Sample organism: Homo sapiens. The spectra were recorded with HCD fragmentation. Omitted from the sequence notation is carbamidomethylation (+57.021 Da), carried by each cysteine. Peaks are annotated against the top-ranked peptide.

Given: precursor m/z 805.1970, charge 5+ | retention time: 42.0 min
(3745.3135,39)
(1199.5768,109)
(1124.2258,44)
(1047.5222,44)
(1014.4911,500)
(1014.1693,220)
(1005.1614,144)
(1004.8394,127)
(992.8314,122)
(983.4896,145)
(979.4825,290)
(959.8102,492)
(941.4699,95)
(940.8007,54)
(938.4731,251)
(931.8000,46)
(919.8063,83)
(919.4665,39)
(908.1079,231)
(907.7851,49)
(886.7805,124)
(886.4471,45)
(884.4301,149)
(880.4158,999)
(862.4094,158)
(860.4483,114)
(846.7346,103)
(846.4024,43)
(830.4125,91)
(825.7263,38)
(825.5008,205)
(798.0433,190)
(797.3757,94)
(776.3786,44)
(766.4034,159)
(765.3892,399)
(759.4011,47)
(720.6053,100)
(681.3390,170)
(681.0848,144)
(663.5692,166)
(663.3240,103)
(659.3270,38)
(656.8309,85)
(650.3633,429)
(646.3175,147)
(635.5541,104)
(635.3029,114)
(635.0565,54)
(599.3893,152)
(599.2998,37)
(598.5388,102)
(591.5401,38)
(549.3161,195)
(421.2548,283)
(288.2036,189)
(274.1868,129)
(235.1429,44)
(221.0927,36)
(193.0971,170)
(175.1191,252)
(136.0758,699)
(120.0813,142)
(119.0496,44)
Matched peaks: {"120.0813": "imm. F", "136.0758": "imm. Y", "175.1191": "y1", "274.1868": "y2", "421.2548": "y3", "549.3161": "y4", "650.3633": "y5", "765.3892": "y6", "862.4094": "y7-H2O", "880.4158": "y7", "979.4825": "y8", "1199.5768": "y10"}
Proposed sequence: GSHSMRYFYTAVSRPGRGEPRFIAVGYVDDTQFVR 0.90
Chemical formula: C180H269N53O51S
Calculated mass: 4020.9806 Da
Precursor error: -7.9 ppm
Intensity explained: 40%
Bonds covered: 9 of 34
Neutral mass: 4020.949 Da
Stretches of unproven order: G1-V25, G26-Y27